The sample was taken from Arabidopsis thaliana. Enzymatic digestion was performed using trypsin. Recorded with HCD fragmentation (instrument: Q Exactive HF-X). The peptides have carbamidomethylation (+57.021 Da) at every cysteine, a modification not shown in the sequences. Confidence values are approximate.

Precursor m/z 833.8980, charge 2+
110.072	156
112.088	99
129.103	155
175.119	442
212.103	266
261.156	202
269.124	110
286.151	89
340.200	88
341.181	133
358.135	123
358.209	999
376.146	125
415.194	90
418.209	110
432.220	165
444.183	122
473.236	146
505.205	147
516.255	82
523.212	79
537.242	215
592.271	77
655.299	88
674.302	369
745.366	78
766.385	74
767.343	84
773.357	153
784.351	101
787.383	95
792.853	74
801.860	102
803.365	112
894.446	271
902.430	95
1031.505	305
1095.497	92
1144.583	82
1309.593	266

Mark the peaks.
358.209 (y3+); 1031.505 (y10+); 894.446 (y9+); 1309.593 (b13+); 212.103 (int PN); 261.156 (y2+); 110.072 (imm. H); 129.103 (y1-H2O+); 773.357 (b7+); 505.205 (b5-H2O+); 473.236 (y4+); 341.181 (y3-NH3+); 376.146 (b4+); 358.135 (b4-H2O+); 1095.497 (b11+); 655.299 (b13++); 340.200 (y3-H2O+); 516.255 (y10++); 1144.583 (y11+); 523.212 (b5+); 745.366 (a7+); 766.385 (y7+)

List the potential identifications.
SSNSFIHGAGHVDPNK
Match probability: 0.99

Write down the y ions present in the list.
y2, y3, y4, y7, y9, y10 and y11.

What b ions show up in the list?
b4, b5, b7, b11 and b13.

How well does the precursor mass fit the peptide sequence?
From the calculated m/z, 833.9002, an error of -2.7 ppm follows.

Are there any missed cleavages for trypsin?
No.